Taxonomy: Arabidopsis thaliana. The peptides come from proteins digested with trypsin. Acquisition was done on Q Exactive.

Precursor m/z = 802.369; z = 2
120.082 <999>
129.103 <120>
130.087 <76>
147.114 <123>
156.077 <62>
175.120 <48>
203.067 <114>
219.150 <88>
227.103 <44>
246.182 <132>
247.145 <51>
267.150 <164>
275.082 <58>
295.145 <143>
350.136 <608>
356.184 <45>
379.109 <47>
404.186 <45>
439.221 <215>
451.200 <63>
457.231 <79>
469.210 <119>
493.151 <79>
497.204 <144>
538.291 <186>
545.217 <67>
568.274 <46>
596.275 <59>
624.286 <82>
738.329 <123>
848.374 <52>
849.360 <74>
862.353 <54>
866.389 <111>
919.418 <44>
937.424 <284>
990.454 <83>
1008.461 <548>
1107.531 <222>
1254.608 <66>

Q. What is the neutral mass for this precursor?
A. 1602.723 Da, the result of (m/z minus 1.00728) times 2.

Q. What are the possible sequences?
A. SDFFVAAQNC[+57.0215]W[+31.9898]VK 90%

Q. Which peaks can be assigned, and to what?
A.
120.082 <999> immonium F
129.103 <120> y1-H2O
130.087 <76> y1-NH3
147.114 <123> y1
156.077 <62> none
175.120 <48> none
203.067 <114> b2
219.150 <88> int(FV-CO)
227.103 <44> none
246.182 <132> y2
247.145 <51> int(FV)
267.150 <164> int(FF-CO)
275.082 <58> int(NC[+57.0215])
295.145 <143> int(FF)
350.136 <608> b3
356.184 <45> none
379.109 <47> int(C[+57.0215]W[+31.9898])
404.186 <45> none
439.221 <215> none
451.200 <63> none
457.231 <79> none
469.210 <119> y7^2
493.151 <79> int(NC[+57.0215]W[+31.9898])
497.204 <144> b4
538.291 <186> none
545.217 <67> none
568.274 <46> none
596.275 <59> b5
624.286 <82> y4
738.329 <123> y5
848.374 <52> none
849.360 <74> y6-NH3
862.353 <54> none
866.389 <111> none
919.418 <44> none
937.424 <284> y7
990.454 <83> none
1008.461 <548> y8
1107.531 <222> y9
1254.608 <66> y10

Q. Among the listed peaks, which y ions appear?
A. y1, y2, y4, y5, y7, y8, y9 and y10.

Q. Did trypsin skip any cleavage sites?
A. No missed cleavages.